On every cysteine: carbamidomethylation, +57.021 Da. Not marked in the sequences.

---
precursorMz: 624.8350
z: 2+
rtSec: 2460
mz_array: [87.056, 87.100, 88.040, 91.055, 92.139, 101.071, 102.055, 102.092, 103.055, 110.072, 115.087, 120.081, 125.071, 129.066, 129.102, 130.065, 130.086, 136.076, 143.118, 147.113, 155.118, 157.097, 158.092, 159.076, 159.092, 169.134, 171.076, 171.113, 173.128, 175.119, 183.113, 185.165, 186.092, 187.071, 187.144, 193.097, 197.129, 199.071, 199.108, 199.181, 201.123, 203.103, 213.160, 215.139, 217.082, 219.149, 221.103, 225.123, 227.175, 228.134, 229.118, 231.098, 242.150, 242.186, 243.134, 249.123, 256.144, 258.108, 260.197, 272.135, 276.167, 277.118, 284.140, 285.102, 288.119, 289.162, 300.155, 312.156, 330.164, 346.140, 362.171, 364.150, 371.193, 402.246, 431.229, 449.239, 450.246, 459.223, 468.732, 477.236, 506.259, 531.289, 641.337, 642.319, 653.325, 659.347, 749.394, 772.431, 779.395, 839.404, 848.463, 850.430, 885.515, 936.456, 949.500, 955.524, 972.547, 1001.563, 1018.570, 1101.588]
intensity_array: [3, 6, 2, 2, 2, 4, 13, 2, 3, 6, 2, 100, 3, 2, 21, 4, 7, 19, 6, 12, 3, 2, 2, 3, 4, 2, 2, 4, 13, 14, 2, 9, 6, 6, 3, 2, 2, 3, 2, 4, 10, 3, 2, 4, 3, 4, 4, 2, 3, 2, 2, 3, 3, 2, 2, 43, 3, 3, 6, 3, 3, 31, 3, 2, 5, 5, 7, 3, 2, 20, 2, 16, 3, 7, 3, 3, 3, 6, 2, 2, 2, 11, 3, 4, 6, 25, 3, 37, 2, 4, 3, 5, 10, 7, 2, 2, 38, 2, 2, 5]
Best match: unknown

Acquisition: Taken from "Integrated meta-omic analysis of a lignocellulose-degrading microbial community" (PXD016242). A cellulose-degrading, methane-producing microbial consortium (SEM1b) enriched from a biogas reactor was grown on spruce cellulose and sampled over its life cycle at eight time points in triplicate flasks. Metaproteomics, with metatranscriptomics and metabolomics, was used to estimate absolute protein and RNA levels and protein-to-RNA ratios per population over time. The sample: organism: SEM1b microbial consortium (Ruminiclostridium thermocellum, Coprothermobacter proteolyticus, Methanothermobacter thermautotrophicus and others); material: cells from culture; medium: spruce cellulose medium; time: 23 h. Digest: trypsin. The fragmentation method was HCD, and the measurements were made on Q Exactive.